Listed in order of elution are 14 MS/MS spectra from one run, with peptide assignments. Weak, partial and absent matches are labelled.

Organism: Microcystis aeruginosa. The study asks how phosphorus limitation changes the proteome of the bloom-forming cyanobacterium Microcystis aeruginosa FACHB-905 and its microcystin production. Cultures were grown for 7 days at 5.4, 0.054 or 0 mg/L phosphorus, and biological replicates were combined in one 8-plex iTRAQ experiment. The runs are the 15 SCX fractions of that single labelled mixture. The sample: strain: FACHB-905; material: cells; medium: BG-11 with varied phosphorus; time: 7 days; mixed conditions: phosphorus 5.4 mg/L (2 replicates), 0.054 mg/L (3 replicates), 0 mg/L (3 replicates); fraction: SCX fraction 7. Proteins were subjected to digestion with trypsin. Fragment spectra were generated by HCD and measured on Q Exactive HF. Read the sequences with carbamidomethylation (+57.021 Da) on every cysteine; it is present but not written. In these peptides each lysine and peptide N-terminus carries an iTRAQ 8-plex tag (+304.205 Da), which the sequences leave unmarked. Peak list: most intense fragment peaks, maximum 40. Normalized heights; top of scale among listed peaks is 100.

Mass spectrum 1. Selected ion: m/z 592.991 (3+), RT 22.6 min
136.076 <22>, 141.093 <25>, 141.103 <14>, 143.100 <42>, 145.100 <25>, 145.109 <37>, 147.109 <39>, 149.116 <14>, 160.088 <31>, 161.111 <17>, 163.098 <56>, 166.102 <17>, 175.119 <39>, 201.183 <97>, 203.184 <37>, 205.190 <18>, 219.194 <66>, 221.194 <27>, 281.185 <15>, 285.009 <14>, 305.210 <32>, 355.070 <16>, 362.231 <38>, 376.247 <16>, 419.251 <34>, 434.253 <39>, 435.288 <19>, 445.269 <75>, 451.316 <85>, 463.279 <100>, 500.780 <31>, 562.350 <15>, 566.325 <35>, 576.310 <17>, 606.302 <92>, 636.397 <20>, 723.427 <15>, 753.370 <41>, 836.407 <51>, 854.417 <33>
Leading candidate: EGDFTLSSGQK (confidence 99%)
Monoisotopic mass: 1775.9515 Da; Intensity explained: 36%; Protein: Orotate phosphoribosyltransferase (pyrE, B0JHQ6)
Peak labels: 451.32 is y1 +K, 636.40 is y3 +GQ, 723.43 is y4 +S, 434.25 is b1 +E, 606.30 is b3 +GD, 753.37 is b4 +F, 854.42 is b5 +T, 562.35 is y2-NH3, 836.41 is b5-H2O, 463.28 is a2, 305.21 is whole tag

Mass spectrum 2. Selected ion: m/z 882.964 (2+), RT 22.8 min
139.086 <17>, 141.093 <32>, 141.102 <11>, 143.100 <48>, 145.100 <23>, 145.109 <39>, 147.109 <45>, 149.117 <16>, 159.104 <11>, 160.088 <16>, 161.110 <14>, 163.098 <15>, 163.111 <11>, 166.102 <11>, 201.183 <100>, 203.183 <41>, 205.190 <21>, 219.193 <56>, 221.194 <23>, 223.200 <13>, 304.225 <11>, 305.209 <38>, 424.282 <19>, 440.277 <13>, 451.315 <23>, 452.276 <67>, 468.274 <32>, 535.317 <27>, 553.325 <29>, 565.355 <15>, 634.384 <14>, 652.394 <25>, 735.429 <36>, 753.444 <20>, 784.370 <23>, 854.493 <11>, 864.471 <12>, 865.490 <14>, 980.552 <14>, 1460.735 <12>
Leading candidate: YGGSN[Deamidated]MGNLGGK as its M+1 isotope (confidence 45%)
Peak labels: 451.32 is y1 +K, 565.36 is y3 +GG, 980.55 is y7, 468.27 is b1 +Y, 784.37 is b5, 440.28 is a1, 305.21 is whole tag

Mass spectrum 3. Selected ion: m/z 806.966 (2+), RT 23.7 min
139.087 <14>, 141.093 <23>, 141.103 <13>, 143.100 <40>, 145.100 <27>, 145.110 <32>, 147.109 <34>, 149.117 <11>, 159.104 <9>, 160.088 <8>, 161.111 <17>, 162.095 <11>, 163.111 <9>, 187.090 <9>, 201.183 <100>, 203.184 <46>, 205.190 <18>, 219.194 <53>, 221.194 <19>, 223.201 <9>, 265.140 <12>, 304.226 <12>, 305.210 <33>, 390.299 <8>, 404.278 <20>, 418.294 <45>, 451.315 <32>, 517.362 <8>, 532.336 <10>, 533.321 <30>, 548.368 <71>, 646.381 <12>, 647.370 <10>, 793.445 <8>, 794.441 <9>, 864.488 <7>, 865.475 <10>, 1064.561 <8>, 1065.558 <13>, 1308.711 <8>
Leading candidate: LNNFAAEPK as its M+1 isotope (confidence 99%)
Monoisotopic mass: 1610.9242 Da; Intensity explained: 30%; Protein: Ssl1498 family light-harvesting-like protein (MAE_24280, B0JH98)
Peak labels: 451.32 is y1 +K, 548.37 is y2 +P, 418.29 is b1 +L, 532.34 is b2 +N, 646.38 is b3 +N, 793.45 is b4 +F, 864.49 is b5 +A, 1064.56 is b7 +AE, 390.30 is a1, 305.21 is whole tag, 794.44 is b4 13C, 1065.56 is b7 13C

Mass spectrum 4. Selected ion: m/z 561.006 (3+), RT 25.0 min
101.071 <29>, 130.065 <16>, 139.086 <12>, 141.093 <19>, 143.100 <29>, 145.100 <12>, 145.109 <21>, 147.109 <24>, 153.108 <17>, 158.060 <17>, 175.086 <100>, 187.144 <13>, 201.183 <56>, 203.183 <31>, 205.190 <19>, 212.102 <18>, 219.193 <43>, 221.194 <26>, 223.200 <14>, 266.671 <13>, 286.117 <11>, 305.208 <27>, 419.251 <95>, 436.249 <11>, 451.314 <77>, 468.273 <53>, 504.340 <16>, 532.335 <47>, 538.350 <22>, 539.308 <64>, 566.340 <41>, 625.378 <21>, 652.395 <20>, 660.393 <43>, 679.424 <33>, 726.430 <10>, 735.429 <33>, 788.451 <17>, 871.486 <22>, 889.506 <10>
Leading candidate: NIIEDLPEK as its M+2 isotope (confidence 90%)
Monoisotopic mass: 1677.9763 Da; Intensity explained: 26%; Protein: SNF2 helicase homolog (MAE_02360, B0JM41)
Peak labels: 451.31 is y1 +K, 419.25 is b1 +N, 532.34 is b2 +I, 889.51 is b5 +IED, 660.39 is y3-NH3, 871.49 is b5-H2O, 504.34 is a2

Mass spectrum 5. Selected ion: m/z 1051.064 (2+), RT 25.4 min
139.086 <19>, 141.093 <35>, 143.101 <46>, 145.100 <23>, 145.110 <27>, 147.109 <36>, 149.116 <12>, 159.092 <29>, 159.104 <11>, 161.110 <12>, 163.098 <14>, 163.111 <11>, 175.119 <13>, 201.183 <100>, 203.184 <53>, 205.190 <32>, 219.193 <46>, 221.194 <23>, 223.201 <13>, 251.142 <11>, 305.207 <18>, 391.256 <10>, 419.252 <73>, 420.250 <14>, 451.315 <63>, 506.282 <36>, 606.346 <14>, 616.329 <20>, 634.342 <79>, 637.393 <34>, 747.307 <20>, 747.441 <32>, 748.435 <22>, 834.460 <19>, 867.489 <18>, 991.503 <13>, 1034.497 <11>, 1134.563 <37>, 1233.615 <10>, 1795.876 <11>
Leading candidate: NSQISGQDVTEWK as its M+1 isotope (confidence 99%)
Monoisotopic mass: 2099.1109 Da; Intensity explained: 41%; Protein: DUF3352 domain-containing protein (MAE_15980, B0JV86)
Peak labels: 451.32 is y1 +K, 637.39 is y2 +W, 867.49 is y4 +TE, 419.25 is b1 +N, 506.28 is b2 +S, 634.34 is b3 +Q, 834.46 is b5 +IS, 1134.56 is b8 +GQD, 1233.62 is b9 +V, 748.44 is y3-H2O, 616.33 is b3-H2O, 391.26 is a1, 606.35 is a3, 159.09 is W immonium

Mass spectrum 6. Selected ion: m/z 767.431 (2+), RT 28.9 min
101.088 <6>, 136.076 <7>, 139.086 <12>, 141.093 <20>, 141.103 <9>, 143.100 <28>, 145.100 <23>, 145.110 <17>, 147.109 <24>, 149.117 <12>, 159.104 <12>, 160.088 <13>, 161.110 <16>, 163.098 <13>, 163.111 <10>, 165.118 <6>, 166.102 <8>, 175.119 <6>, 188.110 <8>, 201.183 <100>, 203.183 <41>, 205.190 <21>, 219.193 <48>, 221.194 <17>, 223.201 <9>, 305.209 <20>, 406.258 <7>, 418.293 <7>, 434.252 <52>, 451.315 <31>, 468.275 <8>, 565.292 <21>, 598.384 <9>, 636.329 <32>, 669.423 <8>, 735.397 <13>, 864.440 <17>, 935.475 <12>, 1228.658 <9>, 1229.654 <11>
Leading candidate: EMAVEAFK as its M+1 isotope (confidence 99%)
Monoisotopic mass: 1531.8530 Da; Intensity explained: 30%; Protein: D-alanine--D-alanine ligase (ddl, B0JHC1)
Peak labels: 451.32 is y1 +K, 598.38 is y2 +F, 669.42 is y3 +A, 434.25 is b1 +E, 565.29 is b2 +M, 636.33 is b3 +A, 735.40 is b4 +V, 864.44 is b5 +E, 935.48 is b6 +A, 406.26 is a1, 305.21 is whole tag

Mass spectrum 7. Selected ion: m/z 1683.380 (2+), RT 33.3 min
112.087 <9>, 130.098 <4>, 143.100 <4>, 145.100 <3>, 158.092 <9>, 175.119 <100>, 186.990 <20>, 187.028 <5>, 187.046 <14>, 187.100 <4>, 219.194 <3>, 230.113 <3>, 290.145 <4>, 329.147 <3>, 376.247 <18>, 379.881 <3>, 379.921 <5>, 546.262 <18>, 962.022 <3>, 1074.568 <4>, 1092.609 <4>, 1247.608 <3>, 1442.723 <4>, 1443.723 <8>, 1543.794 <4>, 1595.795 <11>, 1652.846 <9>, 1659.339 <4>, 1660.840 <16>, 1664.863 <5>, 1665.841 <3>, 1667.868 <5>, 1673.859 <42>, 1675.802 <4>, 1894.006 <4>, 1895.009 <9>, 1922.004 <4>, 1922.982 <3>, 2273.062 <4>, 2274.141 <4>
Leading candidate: ASGGSSLARPQLYQTVPVSAITQAEQQDR as its M+3 isotope (confidence 30%); else ASGGSSLARPQ[Deamidated]LYQTVPVSAITQAEQQDR as its M+2 isotope (confidence 15%); else ASGGSSLARPQLYQ[Deamidated]TVPVSAITQAEQQDR as its M+2 isotope (confidence 10%)
Peak labels (first sequence): 175.12 is y1 +R, 290.15 is y2 +D, 546.26 is y4 +QQ, 1442.72 is y13, 376.25 is b1 +A, 158.09 is y1-NH3, 230.11 is internal QT, 329.15 is internal QAE, 112.09 is R-NH3 immonium, 1443.72 is y13 13C

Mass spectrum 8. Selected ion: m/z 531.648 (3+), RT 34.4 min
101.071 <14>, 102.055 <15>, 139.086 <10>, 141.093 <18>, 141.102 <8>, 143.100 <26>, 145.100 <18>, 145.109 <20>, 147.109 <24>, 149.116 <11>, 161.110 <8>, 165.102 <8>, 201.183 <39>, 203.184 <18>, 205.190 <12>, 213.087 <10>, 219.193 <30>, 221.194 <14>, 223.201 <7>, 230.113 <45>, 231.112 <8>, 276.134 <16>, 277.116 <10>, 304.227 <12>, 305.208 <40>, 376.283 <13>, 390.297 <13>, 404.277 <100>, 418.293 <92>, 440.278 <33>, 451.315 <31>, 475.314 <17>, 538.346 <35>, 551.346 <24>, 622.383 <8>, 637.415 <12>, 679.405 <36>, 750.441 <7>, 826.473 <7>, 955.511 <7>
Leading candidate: VFQFEVSK as its M+1 isotope (confidence 99%)
Monoisotopic mass: 1590.9231 Da; Intensity explained: 38%; Protein: ADP-ribose pyrophosphatase (MAE_53370, B0JYC1)
Peak labels: 451.32 is y1 +K, 538.35 is y2 +S, 637.42 is y3 +V, 404.28 is b1 +V, 551.35 is b2 +F, 679.41 is b3 +Q, 826.47 is b4 +F, 955.51 is b5 +E, 376.28 is a1, 101.07 is Q immonium, 102.06 is E immonium, 305.21 is whole tag

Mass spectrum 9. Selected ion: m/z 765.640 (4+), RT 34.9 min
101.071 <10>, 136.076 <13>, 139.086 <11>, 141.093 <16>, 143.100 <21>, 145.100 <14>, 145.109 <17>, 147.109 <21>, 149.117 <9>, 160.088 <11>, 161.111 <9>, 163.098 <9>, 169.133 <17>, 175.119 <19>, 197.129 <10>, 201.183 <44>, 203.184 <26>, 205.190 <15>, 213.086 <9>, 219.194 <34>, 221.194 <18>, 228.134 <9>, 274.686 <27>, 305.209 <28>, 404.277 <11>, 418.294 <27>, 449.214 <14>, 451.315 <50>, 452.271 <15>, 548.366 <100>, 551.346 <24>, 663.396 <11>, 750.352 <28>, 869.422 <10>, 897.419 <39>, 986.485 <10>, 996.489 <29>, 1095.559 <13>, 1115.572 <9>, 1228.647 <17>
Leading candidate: SEDNFVVQTGDPVGAEEGFIDPK as its M+1 isotope (confidence 85%)
Monoisotopic mass: 3057.5392 Da; Intensity explained: 43%; Protein: peptidylprolyl isomerase (MAE_13090, B0JTU3)
Peak labels: 451.32 is y1 +K, 548.37 is y2 +P, 274.69 is y2++, 663.40 is y3 +D, 750.35 is b4, 897.42 is b5 +F, 996.49 is b6 +V, 1095.56 is b7 +V, 869.42 is a5, 228.13 is internal VGA, 101.07 is Q immonium, 305.21 is whole tag

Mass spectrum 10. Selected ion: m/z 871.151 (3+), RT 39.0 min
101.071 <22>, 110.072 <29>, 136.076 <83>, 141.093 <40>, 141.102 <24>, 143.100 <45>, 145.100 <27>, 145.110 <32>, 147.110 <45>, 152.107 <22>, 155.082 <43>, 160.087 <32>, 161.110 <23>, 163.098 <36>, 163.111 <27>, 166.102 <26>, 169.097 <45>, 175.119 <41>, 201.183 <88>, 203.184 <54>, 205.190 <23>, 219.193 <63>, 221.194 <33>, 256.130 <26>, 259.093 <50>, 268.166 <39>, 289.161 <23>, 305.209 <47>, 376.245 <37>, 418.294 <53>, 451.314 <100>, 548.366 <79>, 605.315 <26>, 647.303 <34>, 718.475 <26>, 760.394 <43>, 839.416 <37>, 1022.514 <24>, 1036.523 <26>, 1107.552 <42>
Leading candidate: CIGACGIAPAVVFDGVVAPK as its M+2 isotope (confidence 70%)
Peak labels: 451.31 is y1 +K, 548.37 is y2 +P, 718.48 is y4 +VA, 1036.52 is b7, 1107.55 is b8 +A, 305.21 is whole tag

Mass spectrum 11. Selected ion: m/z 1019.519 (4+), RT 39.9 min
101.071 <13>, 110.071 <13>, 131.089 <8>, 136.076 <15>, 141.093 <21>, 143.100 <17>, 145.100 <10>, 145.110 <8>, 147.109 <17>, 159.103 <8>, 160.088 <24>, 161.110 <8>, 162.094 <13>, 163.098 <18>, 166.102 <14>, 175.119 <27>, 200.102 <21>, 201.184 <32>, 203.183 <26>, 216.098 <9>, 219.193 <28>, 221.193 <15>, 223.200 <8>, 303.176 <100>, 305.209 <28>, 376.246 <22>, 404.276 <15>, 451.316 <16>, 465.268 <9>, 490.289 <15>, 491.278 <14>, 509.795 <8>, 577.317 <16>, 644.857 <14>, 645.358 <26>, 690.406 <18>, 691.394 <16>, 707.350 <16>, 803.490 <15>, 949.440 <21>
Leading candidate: ANSLISGAAQAVYNKYPYTTQM[Oxidation]QGANFAADQR as its M+1 isotope (confidence 75%); else ANSLISGAAQAVYN[Deamidated]KYPYTTQM[Oxidation]QGANFAADQR (confidence 5%)
Peak labels (first sequence): 175.12 is y1 +R, 303.18 is y2 +Q, 707.35 is y6, 949.44 is y9 +GAN, 376.25 is b1 +A, 490.29 is b2 +N, 577.32 is b3 +S, 690.41 is b4 +L, 803.49 is b5 +I, 200.10 is internal GAA, 216.10 is internal SGA, 101.07 is Q immonium, 136.08 is Y immonium, 305.21 is whole tag

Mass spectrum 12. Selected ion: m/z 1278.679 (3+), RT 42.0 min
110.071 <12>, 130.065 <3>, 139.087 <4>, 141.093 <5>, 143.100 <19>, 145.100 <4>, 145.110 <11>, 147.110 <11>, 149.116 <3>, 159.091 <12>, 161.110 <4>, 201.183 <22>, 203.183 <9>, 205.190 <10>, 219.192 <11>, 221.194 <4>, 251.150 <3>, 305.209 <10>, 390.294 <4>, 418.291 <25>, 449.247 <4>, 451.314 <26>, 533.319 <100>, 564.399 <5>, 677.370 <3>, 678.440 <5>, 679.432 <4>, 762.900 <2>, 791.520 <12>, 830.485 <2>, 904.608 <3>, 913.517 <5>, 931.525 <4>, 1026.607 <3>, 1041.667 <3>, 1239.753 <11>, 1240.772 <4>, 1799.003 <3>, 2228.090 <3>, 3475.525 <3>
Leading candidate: LDPSLTLGCGTWGGNSISENVEPTHLLNIK as its M+3 isotope (confidence 80%); else LDPSLTLGCGTWGGN[Deamidated]SISENVEPTHLLNIK as its M+2 isotope (confidence 5%); else LDPSLTLGCGTWGGNSISEN[Deamidated]VEPTHLLNIK as its M+2 isotope (confidence 5%)
Protein: Aldehyde-alcohol dehydrogenase (MAE_49340, B0JW13)
Peak labels (first sequence): 451.31 is y1 +K, 564.40 is y2 +I, 678.44 is y3 +N, 791.52 is y4 +L, 904.61 is y5 +L, 1041.67 is y6 +H, 1239.75 is y8 +PT, 418.29 is b1 +L, 533.32 is b2 +D, 830.49 is b5 +PSL, 931.53 is b6 +T, 913.52 is b6-H2O, 1026.61 is b7-H2O, 390.29 is a1, 251.15 is internal HL, 449.25 is internal PTHL, 110.07 is H immonium, 159.09 is W immonium, 305.21 is whole tag

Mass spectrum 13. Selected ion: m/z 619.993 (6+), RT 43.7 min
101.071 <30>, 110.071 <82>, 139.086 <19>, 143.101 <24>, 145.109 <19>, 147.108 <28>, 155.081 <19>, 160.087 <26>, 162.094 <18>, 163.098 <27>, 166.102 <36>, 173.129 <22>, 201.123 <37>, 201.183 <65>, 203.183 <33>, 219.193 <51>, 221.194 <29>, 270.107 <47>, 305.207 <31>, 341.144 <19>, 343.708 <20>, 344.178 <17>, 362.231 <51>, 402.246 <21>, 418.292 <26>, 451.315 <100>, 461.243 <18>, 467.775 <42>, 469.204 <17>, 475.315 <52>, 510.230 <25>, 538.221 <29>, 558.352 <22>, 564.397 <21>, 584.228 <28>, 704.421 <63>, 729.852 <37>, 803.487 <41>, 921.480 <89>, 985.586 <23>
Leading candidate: GLTQVLSIATLGTPGDAQDLGDDLHPEDEK as its M+1 isotope (confidence 60%)
Peak labels: 451.32 is y1 +K, 921.48 is y5, 461.24 is y5++, 729.85 is y10++, 362.23 is b1 +G, 475.32 is b2 +L, 704.42 is b4 +TQ, 803.49 is b5 +V, 558.35 is b3-H2O, 985.59 is b7-H2O, 155.08 is internal PG, 173.13 is internal LS-CO, 201.12 is internal LS, 270.11 is internal PGD, 341.14 is internal PGDA, 469.20 is internal PGDAQ, 584.23 is internal PGDAQD, 101.07 is Q immonium, 110.07 is H immonium

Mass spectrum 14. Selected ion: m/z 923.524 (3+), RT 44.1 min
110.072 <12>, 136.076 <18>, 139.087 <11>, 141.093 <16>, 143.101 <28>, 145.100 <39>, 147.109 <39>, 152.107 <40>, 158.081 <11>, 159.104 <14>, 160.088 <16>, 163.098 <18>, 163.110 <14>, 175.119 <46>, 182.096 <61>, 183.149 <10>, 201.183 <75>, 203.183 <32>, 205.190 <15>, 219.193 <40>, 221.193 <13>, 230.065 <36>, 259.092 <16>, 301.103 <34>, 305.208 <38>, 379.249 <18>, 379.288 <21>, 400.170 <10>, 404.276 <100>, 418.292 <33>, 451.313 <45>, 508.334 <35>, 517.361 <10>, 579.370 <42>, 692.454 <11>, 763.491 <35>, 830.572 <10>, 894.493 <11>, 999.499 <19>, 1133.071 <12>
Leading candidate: VPMYVLAQLNTQGN[Deamidated]GIAIAGK as its M+1 isotope (confidence 50%); else VPMYVLAQLN[Deamidated]TQGNGIAIAGK as its M+1 isotope (confidence 25%); else VPMYVLAQLNTQGNGIAIAGK as its M+2 isotope (confidence 5%); else VPMYVLAQLNTQ[Deamidated]GNGIAIAGK as its M+1 isotope (confidence 5%)
Protein: Bicarbonate transport system substrate-binding protein (MAE_19990, B0JXJ4)
Peak labels (first sequence): 451.31 is y1 +K, 508.33 is y2 +G, 579.37 is y3 +A, 692.45 is y4 +I, 763.49 is y5 +A, 404.28 is b1 +V, 894.49 is b5, 136.08 is Y immonium, 305.21 is whole tag